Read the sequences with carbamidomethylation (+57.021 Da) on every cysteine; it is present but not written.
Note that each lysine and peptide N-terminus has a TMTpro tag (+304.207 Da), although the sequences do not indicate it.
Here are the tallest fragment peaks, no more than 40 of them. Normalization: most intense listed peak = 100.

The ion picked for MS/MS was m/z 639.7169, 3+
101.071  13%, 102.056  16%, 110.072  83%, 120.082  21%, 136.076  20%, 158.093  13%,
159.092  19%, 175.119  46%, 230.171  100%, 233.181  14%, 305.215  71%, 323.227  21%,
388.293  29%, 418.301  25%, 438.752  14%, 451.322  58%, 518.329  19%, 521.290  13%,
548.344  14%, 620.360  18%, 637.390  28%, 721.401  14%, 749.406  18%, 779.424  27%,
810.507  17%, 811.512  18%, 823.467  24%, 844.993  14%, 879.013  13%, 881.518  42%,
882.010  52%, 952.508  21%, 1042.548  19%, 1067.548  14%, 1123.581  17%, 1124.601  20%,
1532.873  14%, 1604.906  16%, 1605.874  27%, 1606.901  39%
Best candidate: LKDEWGEK, firm
Mods: only the fixed ones
Elemental formula: C69[13C]21H144N14[15N]6O24
Precursor mass error: +5.2 ppm
Matched intensity: 27%
Cleavages seen: 6 of 7
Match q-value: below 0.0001
From protein: Cilia- and flagella-associated protein 298 (Cfap298, Q8BL95)
Protein positions: 75-82
Species: Mus musculus
Observed mass: 1916.129 Da
Peak annotations:
305.22  tag ion
451.32  y1
637.39  y3
418.30  b1
823.47  y4
952.51  y5
159.09  imm. W
620.36  y3-NH3
102.06  imm. E
1067.55  y6

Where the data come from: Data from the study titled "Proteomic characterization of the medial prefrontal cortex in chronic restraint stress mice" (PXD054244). The sample material stems from Mus musculus. Medial prefrontal cortex lysed in SDS buffer with protease inhibitors, reduced with DTT, alkylated with iodoacetamide, acetone precipitated, digested, TMT labelled; LC-MS/MS on Orbitrap Fusion Lumos. The sample: material: medial prefrontal cortex. Enzymatic digestion was performed using trypsin. Data were collected on Orbitrap Fusion Lumos.